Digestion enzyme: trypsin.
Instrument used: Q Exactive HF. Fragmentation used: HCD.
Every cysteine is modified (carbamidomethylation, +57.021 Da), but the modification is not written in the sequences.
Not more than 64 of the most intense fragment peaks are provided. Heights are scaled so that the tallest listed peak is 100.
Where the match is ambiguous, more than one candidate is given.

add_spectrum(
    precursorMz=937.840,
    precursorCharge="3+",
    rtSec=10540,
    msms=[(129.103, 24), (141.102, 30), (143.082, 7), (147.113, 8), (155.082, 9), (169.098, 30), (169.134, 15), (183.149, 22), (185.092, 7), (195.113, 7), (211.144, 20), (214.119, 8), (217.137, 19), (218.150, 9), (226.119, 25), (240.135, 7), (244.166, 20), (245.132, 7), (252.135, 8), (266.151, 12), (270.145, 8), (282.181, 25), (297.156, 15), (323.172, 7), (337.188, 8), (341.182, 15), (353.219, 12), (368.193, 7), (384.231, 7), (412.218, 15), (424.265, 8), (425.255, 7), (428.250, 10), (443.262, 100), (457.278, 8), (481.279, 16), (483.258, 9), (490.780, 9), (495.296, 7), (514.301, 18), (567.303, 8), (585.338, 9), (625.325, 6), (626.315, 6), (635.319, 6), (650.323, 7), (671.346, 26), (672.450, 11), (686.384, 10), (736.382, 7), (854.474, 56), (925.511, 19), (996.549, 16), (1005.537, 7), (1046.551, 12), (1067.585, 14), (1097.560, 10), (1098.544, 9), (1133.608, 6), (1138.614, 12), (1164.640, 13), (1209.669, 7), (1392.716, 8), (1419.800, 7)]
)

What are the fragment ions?
147.113 is y1+; 218.150 is y2+; 443.262 is y4+; 514.301 is y5+; 585.338 is y6+; 686.384 is y7+; 854.474 is y9+; 925.511 is y10+; 996.549 is y11+; 1067.585 is y12+; 1138.614 is y13+; 1209.669 is y14+; 1419.800 is y16+; 169.098 is b2+; 266.151 is b3+; 337.188 is b4+; 1005.537 is b11+; 567.303 is b13++; 1392.716 is b16+; 129.103 is y1-H2O+; 736.382 is b17-H2O++; 141.102 is a2+; 143.082 is internal AA; 183.149 is internal PL-CO; 185.092 is internal PS; 195.113 is internal PP; 211.144 is internal PL; 214.119 is internal AAA; 226.119 is internal PQ; 240.135 is internal AAP; 252.135 is internal PTA-H2O; 270.145 is internal PTA; 282.181 is internal PLA; 297.156 is internal APQ; 341.182 is internal PTAA; 353.219 is internal PLAA; 368.193 is internal AAPQ; 412.218 is internal PATAA; 481.279 is internal PPASK; 495.296 is internal PLAAAA

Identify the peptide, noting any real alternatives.
APPASKPSPTAAGATSPLAAAAAPATAAPQAK
Match confidence: 99%

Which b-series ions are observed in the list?
b2, b3, b4, b11, b13 and b16.